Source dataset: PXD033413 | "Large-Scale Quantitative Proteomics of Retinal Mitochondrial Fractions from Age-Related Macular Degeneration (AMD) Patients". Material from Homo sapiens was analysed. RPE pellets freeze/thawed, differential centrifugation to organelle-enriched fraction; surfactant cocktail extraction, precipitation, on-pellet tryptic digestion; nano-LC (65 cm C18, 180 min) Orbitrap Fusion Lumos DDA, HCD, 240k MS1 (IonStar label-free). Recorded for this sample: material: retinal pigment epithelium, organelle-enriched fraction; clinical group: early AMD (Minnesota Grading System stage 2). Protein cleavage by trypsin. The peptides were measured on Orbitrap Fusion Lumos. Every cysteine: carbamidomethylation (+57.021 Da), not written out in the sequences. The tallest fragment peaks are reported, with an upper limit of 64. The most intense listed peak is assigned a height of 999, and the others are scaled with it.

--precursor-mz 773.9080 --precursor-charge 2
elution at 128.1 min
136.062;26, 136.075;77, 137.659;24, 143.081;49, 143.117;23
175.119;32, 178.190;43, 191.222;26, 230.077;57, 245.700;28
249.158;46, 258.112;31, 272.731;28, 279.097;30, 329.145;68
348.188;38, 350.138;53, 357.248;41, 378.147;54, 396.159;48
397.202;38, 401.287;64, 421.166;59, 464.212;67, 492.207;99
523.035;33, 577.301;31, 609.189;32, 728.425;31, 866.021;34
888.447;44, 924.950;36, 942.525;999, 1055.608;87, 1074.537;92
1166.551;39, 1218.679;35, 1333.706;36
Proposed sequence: AAADYIPTVEDILR
Conf.: secure, 99%
Alternative assignments: n/a
PTMs: none
Calculated mass: 1545.8039 Da
Mass error: -1.6 ppm
Intensity explained: 61%
Bond coverage: 7 of 13
Organism: Homo sapiens
Cleavage: one end was not made by the enzyme
Residues whose order the peaks leave open: P7-D11
Annotated peaks: 942.525 (y8), 492.207 (b5), 1055.608 (y9), 136.075 (imm. Y), 329.145 (b4), 464.212 (a5), 401.287 (y3), 143.081 (b2), 1333.706 (y11), 1218.679 (y10), 175.119 (y1), 279.097 (int. DY)